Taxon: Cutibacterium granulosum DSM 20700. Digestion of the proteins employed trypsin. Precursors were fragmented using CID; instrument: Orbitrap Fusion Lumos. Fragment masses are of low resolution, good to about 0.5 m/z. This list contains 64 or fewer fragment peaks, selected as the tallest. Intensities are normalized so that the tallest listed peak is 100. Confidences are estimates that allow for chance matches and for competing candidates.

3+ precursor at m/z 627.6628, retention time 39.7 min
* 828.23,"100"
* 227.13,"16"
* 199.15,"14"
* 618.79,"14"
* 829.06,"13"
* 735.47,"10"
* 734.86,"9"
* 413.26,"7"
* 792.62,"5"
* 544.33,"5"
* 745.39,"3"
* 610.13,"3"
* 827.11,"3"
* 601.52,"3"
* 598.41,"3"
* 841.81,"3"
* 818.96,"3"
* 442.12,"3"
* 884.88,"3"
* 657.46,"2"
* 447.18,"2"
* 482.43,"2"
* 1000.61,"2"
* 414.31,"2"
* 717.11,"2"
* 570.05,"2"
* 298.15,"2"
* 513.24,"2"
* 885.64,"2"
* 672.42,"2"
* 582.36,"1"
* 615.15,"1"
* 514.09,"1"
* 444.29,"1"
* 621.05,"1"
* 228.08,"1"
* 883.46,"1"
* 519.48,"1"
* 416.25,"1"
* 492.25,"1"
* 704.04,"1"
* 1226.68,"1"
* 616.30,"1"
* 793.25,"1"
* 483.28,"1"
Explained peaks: 199.15 = a2 | 227.13 = b2 | 482.43 = a5 | 734.86 = y14²⁺ or b15²⁺ | 792.62 = y15²⁺ | 818.96 = y16-H2O²⁺ | 828.23 = y16²⁺ | 884.88 = y17²⁺
Leading candidate: LIADPSVASVTVEGEHTR
Confidence in the match: 90%
Mods: none
Formula: C80H133N23O29
Error: +1.4 ppm
Bonds covered: 3 of 17
Protein: Adhesin domain-containing protein (L860_09760, A0A9X5R2A9)
Protein positions: 12-29
Precursor neutral mass: 1879.967 Da
Residues the ladder does not order: D4-R18